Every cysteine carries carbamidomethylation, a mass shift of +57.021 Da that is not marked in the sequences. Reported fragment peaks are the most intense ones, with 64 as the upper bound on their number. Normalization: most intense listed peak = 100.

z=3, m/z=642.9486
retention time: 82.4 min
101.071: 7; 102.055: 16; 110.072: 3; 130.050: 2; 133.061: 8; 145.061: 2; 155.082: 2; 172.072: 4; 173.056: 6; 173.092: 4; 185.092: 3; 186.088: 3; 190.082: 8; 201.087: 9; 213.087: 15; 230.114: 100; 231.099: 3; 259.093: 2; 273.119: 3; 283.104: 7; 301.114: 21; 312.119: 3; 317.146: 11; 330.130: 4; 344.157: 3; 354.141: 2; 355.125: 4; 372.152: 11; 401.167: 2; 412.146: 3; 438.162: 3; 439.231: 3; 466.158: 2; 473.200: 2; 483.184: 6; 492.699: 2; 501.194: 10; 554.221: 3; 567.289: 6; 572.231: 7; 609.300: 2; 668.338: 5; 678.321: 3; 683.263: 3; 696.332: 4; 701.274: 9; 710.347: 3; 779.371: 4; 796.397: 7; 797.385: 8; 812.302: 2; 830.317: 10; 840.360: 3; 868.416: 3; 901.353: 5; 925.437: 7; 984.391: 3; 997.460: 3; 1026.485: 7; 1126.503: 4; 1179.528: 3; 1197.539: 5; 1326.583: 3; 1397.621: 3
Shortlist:
#1 N(+0.98)GQAEAEEATEQTHISPN (confidence 98%)
Calculated mass: 1925.8239 Da
Protein: Transcription factor SOX-9 (SOX9, P48436)
Position in protein: 184-201
Species: Homo sapiens
Observed mass: 1925.824 Da
Order taken from the database: N1-G2, H14-I15
Labelled peaks:
133.061,y1 +N
230.114,y2 +P
317.146,y3 +S
567.289,y5 +HI
668.338,y6 +T
796.397,y7 +Q
925.437,y8 +E
1026.485,y9 +T
173.056,b2 +N(+0.98)G
301.114,b3 +Q
372.152,b4 +A
501.194,b5 +E
572.231,b6 +A
701.274,b7 +E
830.317,b8 +E
901.353,b9 +A
213.087,y2-NH3
779.371,y7-NH3
283.104,b3-H2O
354.141,b4-H2O
355.125,b4-NH3
483.184,b5-H2O
554.221,b6-H2O
683.263,b7-H2O
812.302,b8-H2O
984.391,b10-H2O
840.360,b16-H2O²⁺
145.061,a2
273.119,a3
344.157,a4
473.200,a5
155.082,internal-AT-H2O
173.092,internal-AT
185.092,internal-SP
186.088,internal-GQ
201.087,internal-AE
231.099,internal-TE
259.093,internal-EE
312.119,internal-EAE-H2O
330.130,internal-EAE
401.167,internal-AEAE
439.231,internal-THIS
101.071,Q immonium
102.055,E immonium
110.072,H immonium

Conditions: Species sampled: Homo sapiens. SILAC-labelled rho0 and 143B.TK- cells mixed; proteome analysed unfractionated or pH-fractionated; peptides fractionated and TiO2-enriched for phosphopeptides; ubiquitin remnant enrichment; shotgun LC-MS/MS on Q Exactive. Conditions of this sample: material: cells; strain: 143B.TK- and its rho0 derivative (mixed); method: SILAC labelling, Q Exactive; silac mix: rho0 cells versus parental 143B.TK- cells. Acquired with HCD fragmentation.